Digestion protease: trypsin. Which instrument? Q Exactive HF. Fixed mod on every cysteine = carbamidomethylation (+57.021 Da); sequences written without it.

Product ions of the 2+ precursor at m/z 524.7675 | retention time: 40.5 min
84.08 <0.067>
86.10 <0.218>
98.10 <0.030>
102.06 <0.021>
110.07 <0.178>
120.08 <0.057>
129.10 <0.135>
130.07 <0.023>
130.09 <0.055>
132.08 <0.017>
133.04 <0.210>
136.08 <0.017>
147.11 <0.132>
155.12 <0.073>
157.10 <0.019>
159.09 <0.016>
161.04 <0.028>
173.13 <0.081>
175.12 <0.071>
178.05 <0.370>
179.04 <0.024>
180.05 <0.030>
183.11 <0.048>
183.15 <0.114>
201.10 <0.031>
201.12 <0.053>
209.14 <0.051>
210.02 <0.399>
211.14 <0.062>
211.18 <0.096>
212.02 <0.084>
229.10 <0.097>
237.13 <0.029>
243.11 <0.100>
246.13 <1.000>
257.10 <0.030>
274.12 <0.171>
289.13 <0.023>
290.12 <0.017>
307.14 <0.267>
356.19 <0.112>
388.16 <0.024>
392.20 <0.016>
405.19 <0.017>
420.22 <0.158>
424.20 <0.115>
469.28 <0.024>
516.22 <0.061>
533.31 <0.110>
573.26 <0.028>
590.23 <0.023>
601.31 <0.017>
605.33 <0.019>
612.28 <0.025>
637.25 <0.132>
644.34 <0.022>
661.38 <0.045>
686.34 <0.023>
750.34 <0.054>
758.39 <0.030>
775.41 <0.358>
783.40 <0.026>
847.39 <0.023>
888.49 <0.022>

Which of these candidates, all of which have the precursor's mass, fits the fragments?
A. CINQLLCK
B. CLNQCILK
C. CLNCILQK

Best fit: A

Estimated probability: 99%
Assignments: 147.11: y_1, 307.14: y_2, 420.22: y_3, 533.31: y_4, 661.38: y_5, 775.41: y_6, 888.49: y_7, 274.12: b_2, 388.16: b_3, 516.22: b_4, 129.10: y_1-H2O, 130.09: y_1-NH3, 289.13: y_2-H2O, 290.12: y_2-NH3, 644.34: y_5-NH3, 758.39: y_6-NH3, 612.28: b_5-NH3, 133.04: a_1, 246.13: a_2, 243.11: internal NQ, 356.19: internal INQ, 469.28: internal INQL, 84.08: immonium K-NH3, 86.10: immonium L/I